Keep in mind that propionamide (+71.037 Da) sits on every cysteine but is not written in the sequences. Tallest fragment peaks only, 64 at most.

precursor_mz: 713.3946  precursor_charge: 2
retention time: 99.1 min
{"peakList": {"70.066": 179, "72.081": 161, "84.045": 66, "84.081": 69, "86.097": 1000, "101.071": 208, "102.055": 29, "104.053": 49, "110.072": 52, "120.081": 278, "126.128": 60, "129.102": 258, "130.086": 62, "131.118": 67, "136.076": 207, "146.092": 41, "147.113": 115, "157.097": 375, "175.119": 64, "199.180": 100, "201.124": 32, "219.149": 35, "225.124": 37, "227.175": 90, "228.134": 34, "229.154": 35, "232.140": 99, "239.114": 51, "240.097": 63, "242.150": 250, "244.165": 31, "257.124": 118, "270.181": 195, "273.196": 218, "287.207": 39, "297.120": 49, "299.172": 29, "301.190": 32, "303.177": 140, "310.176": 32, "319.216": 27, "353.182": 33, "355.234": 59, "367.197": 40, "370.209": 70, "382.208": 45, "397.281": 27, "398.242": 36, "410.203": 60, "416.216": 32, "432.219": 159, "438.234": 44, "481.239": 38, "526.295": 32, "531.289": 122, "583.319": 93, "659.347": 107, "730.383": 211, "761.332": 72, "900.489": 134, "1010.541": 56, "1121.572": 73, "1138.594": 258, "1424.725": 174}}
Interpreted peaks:
175.119 → y1
232.140 → y2
303.177 → y3
432.219 → y4
531.289 → y5
659.347 → y6
730.383 → y7
900.489 → y9
157.097 → b1
270.181 → b2
398.242 → b3
526.295 → b4
583.319 → b5
1010.541 → y10-H2O
1138.594 → y11-H2O
129.102 → a1
228.134 → internal-QV
242.150 → internal-LQ
257.124 → internal-QQ
299.172 → internal-QGL
370.209 → internal-LQQ
72.081 → immonium V
84.045 → immonium E-H2O
86.097 → immonium L/I
101.071 → immonium Q
102.055 → immonium E
Hits:
- (+43.01)-LLQQGLAQVEAGR, probability 90%
Modifications: carbamylation on the N-terminus
Molecular formula: C60H104N20O20
Calculated mass: 1424.7736 Da
Error: +0.8 ppm
From protein: Neurosecretory protein VGF (VGF, O15240)
Residues: 296-308
Order not shown by the fragments: none

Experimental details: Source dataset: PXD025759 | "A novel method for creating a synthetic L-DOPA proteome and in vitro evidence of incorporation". The biological material was derived from Homo sapiens. Proof-of-concept study creating L-DOPA-containing peptides by enzymatic tyrosinase conversion of a whole-proteome digest, to support detection of L-DOPA misincorporation into proteins. A pooled digest of untreated SH-SY5Y neuroblastoma cells was analysed unconverted and after tyrosinase conversion at three enzyme-to-peptide ratios. Conditions of this sample: strain: SH-SY5Y; material: cell lysate tryptic digest (pooled, untreated cells); treatment: none (unconverted control digest); dose: none. Digest: trypsin. Instrument for these spectra: Q Exactive.